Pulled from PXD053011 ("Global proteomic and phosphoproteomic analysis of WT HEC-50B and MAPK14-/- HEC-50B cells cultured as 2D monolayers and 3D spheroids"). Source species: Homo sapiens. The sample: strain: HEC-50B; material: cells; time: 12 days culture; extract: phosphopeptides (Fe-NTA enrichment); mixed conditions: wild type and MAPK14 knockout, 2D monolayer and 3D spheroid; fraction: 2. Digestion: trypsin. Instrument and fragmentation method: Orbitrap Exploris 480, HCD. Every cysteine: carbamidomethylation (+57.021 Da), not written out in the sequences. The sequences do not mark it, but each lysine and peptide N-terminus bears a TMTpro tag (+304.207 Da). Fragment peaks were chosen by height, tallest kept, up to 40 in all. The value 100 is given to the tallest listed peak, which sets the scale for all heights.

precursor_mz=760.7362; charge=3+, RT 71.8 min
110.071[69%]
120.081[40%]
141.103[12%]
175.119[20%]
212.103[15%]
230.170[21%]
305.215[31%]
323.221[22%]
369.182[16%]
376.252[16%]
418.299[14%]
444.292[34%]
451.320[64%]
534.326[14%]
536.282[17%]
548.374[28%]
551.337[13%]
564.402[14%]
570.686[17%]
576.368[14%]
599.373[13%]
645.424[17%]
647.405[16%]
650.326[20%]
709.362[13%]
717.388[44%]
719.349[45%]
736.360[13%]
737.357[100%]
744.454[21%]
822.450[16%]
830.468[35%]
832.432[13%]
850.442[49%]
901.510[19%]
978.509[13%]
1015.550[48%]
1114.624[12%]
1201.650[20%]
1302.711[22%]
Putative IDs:
* ACGGSIQTSVNALSADVLGR 0.99
Calculated mass: 2279.1864 Da; Precursor error: +0.1 ppm; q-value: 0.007; Species: Homo sapiens; Measured neutral mass: 2279.187 Da; Termini: one end was not made by the enzyme
Ions assigned: 737.36 = b(5) | 850.44 = b(6) | 1015.55 = y(10) | 719.35 = b(5)-H2O | 717.39 = y(7) | 830.47 = y(8) | 444.29 = y(4) | 305.22 = cleaved tag | 1302.71 = y(13) | 1201.65 = y(12) | 175.12 = y(1) | 650.33 = b(4) | 901.51 = y(9) | 536.28 = b(2) | 376.25 = b(1) | 822.45 = a(6) | 709.36 = a(5) | 832.43 = b(6)-H2O | 978.51 = b(7) | 1114.62 = y(11)